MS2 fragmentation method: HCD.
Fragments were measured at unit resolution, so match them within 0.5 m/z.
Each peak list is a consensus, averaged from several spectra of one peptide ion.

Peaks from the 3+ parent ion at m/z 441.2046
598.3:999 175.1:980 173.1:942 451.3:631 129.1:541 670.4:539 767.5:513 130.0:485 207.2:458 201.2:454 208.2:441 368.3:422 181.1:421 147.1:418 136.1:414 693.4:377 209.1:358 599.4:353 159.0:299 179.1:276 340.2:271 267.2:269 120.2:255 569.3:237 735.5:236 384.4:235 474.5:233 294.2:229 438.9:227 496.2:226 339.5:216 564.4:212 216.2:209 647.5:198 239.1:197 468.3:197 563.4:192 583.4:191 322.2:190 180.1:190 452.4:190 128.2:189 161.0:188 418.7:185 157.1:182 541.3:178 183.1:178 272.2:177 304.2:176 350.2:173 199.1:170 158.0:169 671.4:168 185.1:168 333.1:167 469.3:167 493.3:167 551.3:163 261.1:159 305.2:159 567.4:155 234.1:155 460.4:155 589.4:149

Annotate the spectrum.
598.3 = y4 | 175.1 = y1 | 451.3 = y3 | 368.3 = y5++ | 599.4 = y4 isotope | 120.2 = imm F | 735.5 = y5 | 294.2 = b5++ | 468.3 = b4-H2O | 452.4 = y3 isotope | 418.7 = y6++ | 304.2 = y2

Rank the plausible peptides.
{"QPMETHFFER": 0.99}

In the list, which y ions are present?
y1, y2, y3, y4, y5 and y6.

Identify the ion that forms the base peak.
Identity of m/z 598.3: y4 - the last 4 residues (FFER), charge 1+.

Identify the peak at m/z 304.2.
The m/z 304.2 peak is y2, meaning the last 2 residues (ER), charge 1+.

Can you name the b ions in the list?
b5.